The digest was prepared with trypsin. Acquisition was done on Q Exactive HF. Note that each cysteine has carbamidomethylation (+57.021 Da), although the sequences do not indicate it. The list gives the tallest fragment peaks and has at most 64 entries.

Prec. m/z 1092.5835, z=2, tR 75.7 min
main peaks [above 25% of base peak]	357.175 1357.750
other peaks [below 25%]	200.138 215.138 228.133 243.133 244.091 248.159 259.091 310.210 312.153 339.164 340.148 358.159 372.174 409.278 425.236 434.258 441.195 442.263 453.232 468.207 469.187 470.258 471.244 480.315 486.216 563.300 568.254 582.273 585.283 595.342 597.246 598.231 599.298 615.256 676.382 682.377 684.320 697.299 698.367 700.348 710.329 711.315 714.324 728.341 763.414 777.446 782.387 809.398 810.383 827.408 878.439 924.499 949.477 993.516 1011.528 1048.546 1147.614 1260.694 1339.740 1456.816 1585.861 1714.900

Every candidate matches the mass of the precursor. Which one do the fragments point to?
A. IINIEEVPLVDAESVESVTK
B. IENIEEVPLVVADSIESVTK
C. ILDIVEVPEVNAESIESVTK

B.

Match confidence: very high
Annotation:
200.14: int(NI-CO)
215.14: a2
228.13: int(NI)
243.13: b2
244.09: int(EN)
248.16: y2
259.09: int(EE)
310.21: int(VPL)
339.16: b3-H2O
340.15: b3-NH3
357.18: b3
358.16: int(EEV)
372.17: int(IEE)
409.28: int(VPLV)
434.26: y4
442.26: a4
453.23: b4-NH3
470.26: b4
471.24: int(IEEV)
480.32: int(PLVVA)
486.22: int(ENIE)
563.30: y5
582.27: b5-NH3
595.34: int(PLVVAD)
599.30: b5
676.38: y6
700.35: a6
710.33: b6-H2O
711.32: b6-NH3
728.34: b6
763.41: y7
809.40: b7-H2O
810.38: b7-NH3
827.41: b7
878.44: y8
949.48: y9
1048.55: y10
1147.61: y11
1260.69: y12
1339.74: y13-H2O
1357.75: y13
1456.82: y14
1585.86: y15
1714.90: y16